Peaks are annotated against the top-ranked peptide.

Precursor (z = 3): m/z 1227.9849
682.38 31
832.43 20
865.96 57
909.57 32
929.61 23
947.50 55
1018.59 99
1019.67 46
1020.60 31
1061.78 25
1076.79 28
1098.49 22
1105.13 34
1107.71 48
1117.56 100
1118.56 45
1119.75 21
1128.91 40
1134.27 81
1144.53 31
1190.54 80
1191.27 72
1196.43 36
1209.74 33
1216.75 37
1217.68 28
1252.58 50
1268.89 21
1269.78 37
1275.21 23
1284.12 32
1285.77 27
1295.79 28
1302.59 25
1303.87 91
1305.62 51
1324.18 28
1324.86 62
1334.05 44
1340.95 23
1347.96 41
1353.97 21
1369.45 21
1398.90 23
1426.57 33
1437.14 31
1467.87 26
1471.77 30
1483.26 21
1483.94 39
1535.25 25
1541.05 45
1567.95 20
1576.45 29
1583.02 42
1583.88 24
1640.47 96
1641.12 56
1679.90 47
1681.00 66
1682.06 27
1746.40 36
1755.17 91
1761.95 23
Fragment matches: 832.43: y7 | 929.61: y25³⁺ or y8-H2O | 947.50: y8 | 1018.59: y9 | 1076.79: b20²⁺ | 1117.56: y10 | 1118.56: y10 iso1 | 1190.54: b22²⁺ | 1209.74: b12-NH3 | 1216.75: y11 | 1217.68: y11 iso1 | 1285.77: y12-H2O | 1303.87: y12 | 1483.26: b28²⁺ | 1567.95: b15 | 1681.00: b16 | 1682.06: b16 iso1
Candidate: VLLTGILADSKDILDILEDNNISVVADDLAQETR - probable, 90%
Molecular formula: C159H269N41O58; Monoisotopic mass: 3680.9360 Da; Intensity explained: 31%; Cleavages seen: 10 of 33; Residues the ladder does not order: V1-D15, L17-N20, N21-I22, L29-R34

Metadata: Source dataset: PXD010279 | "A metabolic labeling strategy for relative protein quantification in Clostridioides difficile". The sample analysed here came from Clostridioides difficile 630. Sample details: strain: 630Δerm; material: cells; extract: cytosolic protein fraction; medium: brain heart infusion (BHI) complex medium; time: late exponential phase; internal standard: 15N-labelled cells grown on 15N-CDCM. Proteins were proteolysed with trypsin. Acquired on LTQ Orbitrap Velos with CID. Fragment tolerance: 0.5 m/z.